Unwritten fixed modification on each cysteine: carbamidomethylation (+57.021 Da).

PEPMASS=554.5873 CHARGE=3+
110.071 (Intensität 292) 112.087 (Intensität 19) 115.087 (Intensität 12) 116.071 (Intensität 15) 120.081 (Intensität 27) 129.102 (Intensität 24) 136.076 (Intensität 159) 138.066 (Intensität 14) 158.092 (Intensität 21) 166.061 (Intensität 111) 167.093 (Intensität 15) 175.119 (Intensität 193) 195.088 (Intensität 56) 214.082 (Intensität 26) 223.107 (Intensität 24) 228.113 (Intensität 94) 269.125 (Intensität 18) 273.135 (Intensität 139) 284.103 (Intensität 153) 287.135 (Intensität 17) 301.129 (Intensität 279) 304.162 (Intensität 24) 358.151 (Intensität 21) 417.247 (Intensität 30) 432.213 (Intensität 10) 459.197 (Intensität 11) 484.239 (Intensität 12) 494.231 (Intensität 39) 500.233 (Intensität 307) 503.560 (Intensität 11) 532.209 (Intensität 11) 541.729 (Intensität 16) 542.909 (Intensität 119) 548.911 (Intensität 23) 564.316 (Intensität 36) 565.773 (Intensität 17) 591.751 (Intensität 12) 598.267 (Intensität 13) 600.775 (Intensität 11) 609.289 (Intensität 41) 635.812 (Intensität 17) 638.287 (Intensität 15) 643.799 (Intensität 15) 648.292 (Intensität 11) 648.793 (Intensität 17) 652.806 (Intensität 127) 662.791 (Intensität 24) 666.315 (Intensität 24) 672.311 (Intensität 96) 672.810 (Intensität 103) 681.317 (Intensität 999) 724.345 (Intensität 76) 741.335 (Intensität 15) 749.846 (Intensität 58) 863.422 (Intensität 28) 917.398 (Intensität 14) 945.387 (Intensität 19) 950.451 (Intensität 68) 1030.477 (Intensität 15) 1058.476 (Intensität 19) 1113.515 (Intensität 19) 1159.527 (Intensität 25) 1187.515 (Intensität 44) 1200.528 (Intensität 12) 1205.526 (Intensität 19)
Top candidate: YHGSSYSRCFLER, 99%
Modified residues: only the fixed ones
Monoisotopic mass: 1660.7416 Da
Bond coverage: 11 of 12
Observed mass: 1660.740 Da
Ions assigned: 175.119 is y1; 304.162 is y2; 417.247 is y3; 564.316 is y4; 724.345 is y5; 484.239 is y7^2; 565.773 is y8^2; 609.289 is y9^2; 652.806 is y10^2; 681.317 is y11^2; 749.846 is y12^2; 500.233 is y12^3; 301.129 is b2; 358.151 is b3; 532.209 is b5; 158.092 is y1-NH3; 287.135 is y2-NH3; 863.422 is y6-NH3; 432.213 is y6-NH3^2; 950.451 is y7-NH3; 1113.515 is y8-NH3; 600.775 is y9-NH3^2; 643.799 is y10-H2O^2; 672.311 is y11-H2O^2; 672.810 is y11-NH3^2; 741.335 is y12-NH3^2; 273.135 is a2; 548.911 is precursor-NH3^3; 167.093 is int. HG-CO; 195.088 is int. HG; 110.071 is imm(H); 112.087 is imm(R-NH3); 120.081 is imm(F); 136.076 is imm(Y)

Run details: Recorded for this sample: run type: standard. Fragmentation type: HCD. Origin: chemical peptide synthesis.